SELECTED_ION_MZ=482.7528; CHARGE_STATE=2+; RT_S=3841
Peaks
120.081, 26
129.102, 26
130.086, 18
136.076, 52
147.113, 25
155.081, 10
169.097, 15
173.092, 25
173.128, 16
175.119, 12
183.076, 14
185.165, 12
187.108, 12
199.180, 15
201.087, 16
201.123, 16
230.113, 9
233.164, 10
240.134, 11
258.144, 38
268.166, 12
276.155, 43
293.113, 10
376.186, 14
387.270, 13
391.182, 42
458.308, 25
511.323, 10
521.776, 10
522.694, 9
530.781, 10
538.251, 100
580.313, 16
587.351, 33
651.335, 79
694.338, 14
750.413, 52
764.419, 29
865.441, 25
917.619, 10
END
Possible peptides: {"EAIIFDEK": "99%"}
PTMs: none | Calculated mass: 963.4913 Da | Error: -0.3 ppm | Explained intensity: 53% | Species: Chlamydomonas reinhardtii | Neutral mass: 963.491 Da | Residues whose order the peaks leave open: E1-A2
Labelled peaks: 120.081 is imm F, 129.102 is y1-H2O, 130.086 is y1-NH3, 147.113 is y1, 173.092 is a2, 183.076 is b2-H2O, 201.087 is b2, 258.144 is y2-H2O, 276.155 is y2, 376.186 is internal-IFD, 391.182 is y3, 538.251 is y4, 651.335 is y5, 764.419 is y6

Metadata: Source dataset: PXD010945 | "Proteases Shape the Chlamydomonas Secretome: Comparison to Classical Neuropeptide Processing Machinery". Sample source (organism): Chlamydomonas reinhardtii. Sample details: material: soluble secretome of mating gametes; extract: SDS-PAGE gel slice, tryptic digest. Digestion protease: trypsin. Instrument used: Orbitrap Fusion.